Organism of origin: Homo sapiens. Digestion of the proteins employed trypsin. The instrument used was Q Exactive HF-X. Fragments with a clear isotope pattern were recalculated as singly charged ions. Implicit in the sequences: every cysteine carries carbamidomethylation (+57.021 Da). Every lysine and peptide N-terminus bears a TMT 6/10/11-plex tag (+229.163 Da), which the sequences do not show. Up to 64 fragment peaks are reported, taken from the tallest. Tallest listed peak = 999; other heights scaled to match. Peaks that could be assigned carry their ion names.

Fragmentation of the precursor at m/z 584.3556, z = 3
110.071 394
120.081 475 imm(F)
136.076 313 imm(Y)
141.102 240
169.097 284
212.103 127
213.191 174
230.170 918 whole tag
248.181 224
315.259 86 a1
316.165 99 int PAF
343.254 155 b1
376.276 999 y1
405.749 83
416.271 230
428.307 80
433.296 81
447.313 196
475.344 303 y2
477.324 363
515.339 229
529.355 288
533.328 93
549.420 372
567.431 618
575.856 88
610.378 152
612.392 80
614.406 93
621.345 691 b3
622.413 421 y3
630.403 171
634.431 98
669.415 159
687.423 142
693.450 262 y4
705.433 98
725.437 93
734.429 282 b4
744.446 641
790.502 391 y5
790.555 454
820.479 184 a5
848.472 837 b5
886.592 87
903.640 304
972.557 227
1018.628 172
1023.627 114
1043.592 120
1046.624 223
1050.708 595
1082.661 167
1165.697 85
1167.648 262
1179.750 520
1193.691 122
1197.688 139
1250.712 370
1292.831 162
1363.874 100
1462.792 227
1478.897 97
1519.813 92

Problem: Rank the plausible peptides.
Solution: IYDLNIPAFVK, probability 0.99

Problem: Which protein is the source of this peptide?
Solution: Cytoplasmic protein NCK2 (NCK2, O43639), residues 109 to 119.

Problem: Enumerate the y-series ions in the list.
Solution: y1, y2, y3, y4 and y5.